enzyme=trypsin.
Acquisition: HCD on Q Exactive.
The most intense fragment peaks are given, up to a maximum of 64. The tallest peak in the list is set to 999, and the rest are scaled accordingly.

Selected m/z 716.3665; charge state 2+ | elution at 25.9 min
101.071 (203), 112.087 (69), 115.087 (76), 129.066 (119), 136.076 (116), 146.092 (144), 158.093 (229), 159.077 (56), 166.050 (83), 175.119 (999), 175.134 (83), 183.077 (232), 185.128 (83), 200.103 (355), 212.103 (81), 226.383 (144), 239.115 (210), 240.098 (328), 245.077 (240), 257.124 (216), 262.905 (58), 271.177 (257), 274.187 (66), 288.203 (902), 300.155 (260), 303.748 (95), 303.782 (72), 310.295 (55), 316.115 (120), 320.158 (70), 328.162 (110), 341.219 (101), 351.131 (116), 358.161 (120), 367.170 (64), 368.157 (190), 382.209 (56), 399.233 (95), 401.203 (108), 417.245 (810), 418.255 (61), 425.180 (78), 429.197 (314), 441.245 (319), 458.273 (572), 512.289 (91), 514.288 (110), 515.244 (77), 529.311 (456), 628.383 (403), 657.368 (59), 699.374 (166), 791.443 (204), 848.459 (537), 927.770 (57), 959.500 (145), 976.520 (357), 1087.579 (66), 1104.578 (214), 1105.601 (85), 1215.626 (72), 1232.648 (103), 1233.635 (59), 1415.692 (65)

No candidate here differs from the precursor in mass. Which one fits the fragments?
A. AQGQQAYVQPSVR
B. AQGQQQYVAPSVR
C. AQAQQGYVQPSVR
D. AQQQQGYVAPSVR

It is D, AQQQQGYVAPSVR.

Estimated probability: 90%
Fragment ions:
175.119: y1
274.187: y2
458.273: y4
529.311: y5
628.383: y6
791.443: y7
848.459: y8
976.520: y9
1104.578: y10
1232.648: y11
200.103: b2
328.162: b3
158.093: y1-17
441.245: y4-17
512.289: y5-17
959.500: y9-17
1215.626: y11-17
183.077: b2-17
257.124: int QQ
320.158: int GYV
101.071: immonium Q
112.087: immonium R-17
136.076: immonium Y